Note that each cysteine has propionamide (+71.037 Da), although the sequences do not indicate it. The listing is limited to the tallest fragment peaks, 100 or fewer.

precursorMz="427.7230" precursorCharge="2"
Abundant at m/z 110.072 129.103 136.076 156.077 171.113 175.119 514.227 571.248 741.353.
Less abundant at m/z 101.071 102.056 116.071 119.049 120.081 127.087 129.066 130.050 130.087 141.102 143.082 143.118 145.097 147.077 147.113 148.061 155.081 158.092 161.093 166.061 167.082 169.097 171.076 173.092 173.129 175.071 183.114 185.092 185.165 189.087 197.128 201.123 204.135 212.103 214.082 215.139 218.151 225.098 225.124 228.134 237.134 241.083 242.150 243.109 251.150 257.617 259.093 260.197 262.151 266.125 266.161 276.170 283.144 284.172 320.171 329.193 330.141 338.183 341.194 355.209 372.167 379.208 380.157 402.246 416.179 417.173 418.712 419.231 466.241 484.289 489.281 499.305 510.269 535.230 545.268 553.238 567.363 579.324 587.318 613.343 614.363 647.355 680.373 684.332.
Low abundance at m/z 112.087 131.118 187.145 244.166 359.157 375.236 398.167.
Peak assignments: Imm-H = 110.07, a2 = 143.12, y1 = 156.08, b2 = 171.11, y2-H2O = 225.10, internal GIG = 228.13, y2 = 243.11, y5++ = 257.62, y3 = 330.14, internal PSSS = 359.16, y4 = 417.17, y5 = 514.23, y6-H2O = 553.24, y6 = 571.25, y7 = 684.33, y8 = 741.35
Call: IGIGPSSSH 99%
Mods: none; Molecular formula: C36H59N11O13; Monoisotopic mass: 853.4294 Da; Mass error: +2.4 ppm; Explained intensity: 35%; Cleavages seen: 8 of 8; Specificity: one end was not made by the enzyme; Order taken from the database: none

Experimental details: Proteins were digested with trypsin. Data were collected on Q Exactive.